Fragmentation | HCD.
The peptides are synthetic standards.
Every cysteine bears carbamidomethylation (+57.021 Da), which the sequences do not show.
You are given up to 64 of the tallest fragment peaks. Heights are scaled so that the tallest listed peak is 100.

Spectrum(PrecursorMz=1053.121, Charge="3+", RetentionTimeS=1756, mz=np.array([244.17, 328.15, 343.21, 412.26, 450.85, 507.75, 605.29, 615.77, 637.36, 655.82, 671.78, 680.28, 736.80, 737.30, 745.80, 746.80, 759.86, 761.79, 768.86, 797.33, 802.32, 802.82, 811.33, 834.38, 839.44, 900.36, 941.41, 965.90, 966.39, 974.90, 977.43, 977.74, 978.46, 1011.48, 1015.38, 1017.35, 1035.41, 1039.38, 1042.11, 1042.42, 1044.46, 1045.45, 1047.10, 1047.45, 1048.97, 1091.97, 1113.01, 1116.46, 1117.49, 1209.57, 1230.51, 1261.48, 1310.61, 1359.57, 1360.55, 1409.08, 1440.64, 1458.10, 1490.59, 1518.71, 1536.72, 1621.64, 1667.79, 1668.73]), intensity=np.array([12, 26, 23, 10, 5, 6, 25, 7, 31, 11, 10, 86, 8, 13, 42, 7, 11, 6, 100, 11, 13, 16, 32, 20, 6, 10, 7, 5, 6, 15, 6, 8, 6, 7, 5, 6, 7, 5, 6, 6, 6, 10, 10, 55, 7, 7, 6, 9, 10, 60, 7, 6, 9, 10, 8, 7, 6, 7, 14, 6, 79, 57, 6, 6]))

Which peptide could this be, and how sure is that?
RSVPCDSNEANEMMPETPTGDSDPQPAPK
Assignment confidence: secure
Runners-up: -

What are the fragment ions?
244.17 y(2); 412.26 y(4); 637.36 y(6); 839.44 y(8); 1011.48 y(10); 1209.57 y(12); 605.29 y(12)^2; 1310.61 y(13); 655.82 y(13)^2; 1536.72 y(15); 768.86 y(15)^2; 1667.79 y(16); 834.38 y(16)^2; 343.21 b(3); 1045.45 b(9); 1116.46 b(10); 1230.51 b(11); 615.77 b(11)^2; 1359.57 b(12); 680.28 b(12)^2; 1490.59 b(13); 745.80 b(13)^2; 1621.64 b(14); 811.33 b(14)^2; 974.90 b(17)^2; 1518.71 y(15)-H2O; 759.86 y(15)-H2O^2; 671.78 b(12)-NH3^2; 736.80 b(13)-H2O^2; 737.30 b(13)-NH3^2; 802.32 b(14)-H2O^2; 802.82 b(14)-NH3^2; 965.90 b(17)-H2O^2; 966.39 b(17)-NH3^2; 1047.10 precursor-H2O^3; 1047.45 precursor-NH3^3; 328.15 PET internal

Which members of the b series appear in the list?
b3, b9, b10, b11, b12, b13, b14 and b17.

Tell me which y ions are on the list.
y2, y4, y6, y8, y10, y12, y13, y15 and y16.

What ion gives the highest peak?
You are looking at y(15)^2 at m/z 768.86, which corresponds to the last 15 residues (PETPTGDSDPQPAPK), charge 2+.

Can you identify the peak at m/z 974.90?
m/z 974.90, ion b(17)^2, the first 17 residues (RSVPCDSNEANEMMPET), charge 2+.